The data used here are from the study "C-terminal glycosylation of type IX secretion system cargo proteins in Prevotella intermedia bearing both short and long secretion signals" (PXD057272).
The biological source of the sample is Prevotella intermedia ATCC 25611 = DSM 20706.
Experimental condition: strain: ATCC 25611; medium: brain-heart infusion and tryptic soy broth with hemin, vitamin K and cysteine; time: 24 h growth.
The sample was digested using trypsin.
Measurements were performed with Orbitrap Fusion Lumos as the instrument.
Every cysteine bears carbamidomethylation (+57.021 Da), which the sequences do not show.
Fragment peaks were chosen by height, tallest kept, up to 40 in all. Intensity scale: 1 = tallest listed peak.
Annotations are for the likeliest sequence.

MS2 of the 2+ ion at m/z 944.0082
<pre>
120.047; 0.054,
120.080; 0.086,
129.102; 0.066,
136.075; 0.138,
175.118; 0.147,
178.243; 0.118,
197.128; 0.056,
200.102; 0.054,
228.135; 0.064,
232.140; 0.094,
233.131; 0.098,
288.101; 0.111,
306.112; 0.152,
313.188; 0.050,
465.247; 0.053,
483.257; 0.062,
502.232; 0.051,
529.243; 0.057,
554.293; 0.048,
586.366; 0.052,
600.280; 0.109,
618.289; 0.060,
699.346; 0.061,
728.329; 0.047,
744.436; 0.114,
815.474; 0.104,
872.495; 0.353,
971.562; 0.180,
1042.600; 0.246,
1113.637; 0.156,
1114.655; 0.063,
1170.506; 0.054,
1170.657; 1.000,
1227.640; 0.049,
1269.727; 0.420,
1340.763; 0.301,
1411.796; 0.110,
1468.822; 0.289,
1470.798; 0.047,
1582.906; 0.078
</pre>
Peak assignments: 1170.657 (y14), 1269.727 (y15), 872.495 (y10), 1340.763 (y16), 1468.822 (y18), 1042.600 (y12), 971.562 (y11), 1113.637 (y13), 306.112 (b3), 175.118 (y1), 744.436 (y8), 288.101 (b3-H2O), 1411.796 (y17), 600.280 (b7-H2O), 815.474 (y9), 232.140 (y2), 228.135 (int. AVG), 483.257 (b6-CH4SO), 699.346 (b8-H2O), 618.289 (b7), 529.243 (b6-H2O), 200.102 (int. GAA), 586.366 (y6), 313.188 (int. IGAA), 554.293 (b7-CH4SO)
Matches:
#1 GTM[Oxidation]IGAAVGAAVGAGTGALIGR (confident, 99%)
PTMs: oxidation on M3; Elemental formula: C79H139N25O26S; Explained intensity: 81%; Backbone bonds with an ion: 15 of 21; Residues the ladder does not order: G1-M3, G15-T16, G17-I20